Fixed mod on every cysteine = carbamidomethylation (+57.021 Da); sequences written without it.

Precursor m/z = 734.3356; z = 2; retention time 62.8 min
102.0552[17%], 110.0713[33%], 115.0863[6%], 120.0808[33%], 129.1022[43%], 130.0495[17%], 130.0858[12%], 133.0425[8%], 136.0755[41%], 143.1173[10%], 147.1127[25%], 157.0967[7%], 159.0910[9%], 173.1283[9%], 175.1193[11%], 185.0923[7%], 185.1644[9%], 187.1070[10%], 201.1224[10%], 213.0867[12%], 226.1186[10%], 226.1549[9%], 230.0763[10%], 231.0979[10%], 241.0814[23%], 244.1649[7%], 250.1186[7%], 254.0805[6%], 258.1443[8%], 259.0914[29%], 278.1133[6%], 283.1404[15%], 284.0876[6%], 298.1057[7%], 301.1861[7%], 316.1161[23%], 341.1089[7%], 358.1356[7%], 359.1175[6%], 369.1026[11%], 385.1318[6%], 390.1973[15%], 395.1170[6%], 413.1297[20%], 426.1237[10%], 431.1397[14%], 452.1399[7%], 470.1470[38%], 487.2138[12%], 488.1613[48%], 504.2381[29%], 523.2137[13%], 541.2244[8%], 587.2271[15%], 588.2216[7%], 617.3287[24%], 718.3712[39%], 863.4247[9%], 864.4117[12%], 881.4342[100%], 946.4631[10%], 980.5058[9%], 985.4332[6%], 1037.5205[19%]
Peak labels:
| m/z | ion |
|---|---|
| 147.1127 | y(1) +K |
| 390.1973 | y(3) +NE |
| 504.2381 | y(4) +N |
| 617.3287 | y(5) +L |
| 718.3712 | y(6) +T |
| 881.4342 | y(7) +Y |
| 980.5058 | y(8) +V |
| 1037.5205 | y(9) +G |
| 130.0495 | b(1) +[+27.9949]-T |
| 259.0914 | b(2) +E |
| 316.1161 | b(3) +G |
| 431.1397 | b(4) +D |
| 488.1613 | b(5) +G |
| 587.2271 | b(6) +V |
| 129.1022 | y(1)-H2O |
| 130.0858 | y(1)-NH3 |
| 258.1443 | y(2)-H2O |
| 487.2138 | y(4)-NH3 |
| 863.4247 | y(7)-H2O |
| 864.4117 | y(7)-NH3 |
| 241.0814 | b(2)-H2O |
| 298.1057 | b(3)-H2O |
| 413.1297 | b(4)-H2O |
| 470.1470 | b(5)-H2O |
| 102.0552 | a(1) |
| 231.0979 | a(2) |
| 157.0967 | internal GV |
| 230.0763 | internal GDG |
| 358.1356 | internal NNE |
| 359.1175 | internal EGDG |
| 136.0755 | Imm-Y |
Likeliest peptide: [+27.9949]-TEGDGVYTLNNEK, probability 0.85 / other, probability 0.15
Modified residues: formylation on the N-terminus | Monoisotopic mass: 1466.6525 Da | Precursor mass error: +2.8 ppm | Share of listed intensity explained: 67% | Bond coverage: 11 of 12 | Source protein: Haptoglobin (HP, P00738) | Protein positions: 119-131 | Order taken from the database: N11-E12

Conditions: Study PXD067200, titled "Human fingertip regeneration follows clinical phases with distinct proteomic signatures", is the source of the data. Taxonomy: Homo sapiens. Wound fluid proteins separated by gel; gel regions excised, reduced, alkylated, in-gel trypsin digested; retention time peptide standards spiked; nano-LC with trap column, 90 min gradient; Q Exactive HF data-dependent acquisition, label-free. Recorded for this sample: material: wound fluid; clinical group: fingertip amputation wound; treatment: silicone finger cap. The digestion used trypsin. Mass spectrometer: Q Exactive HF.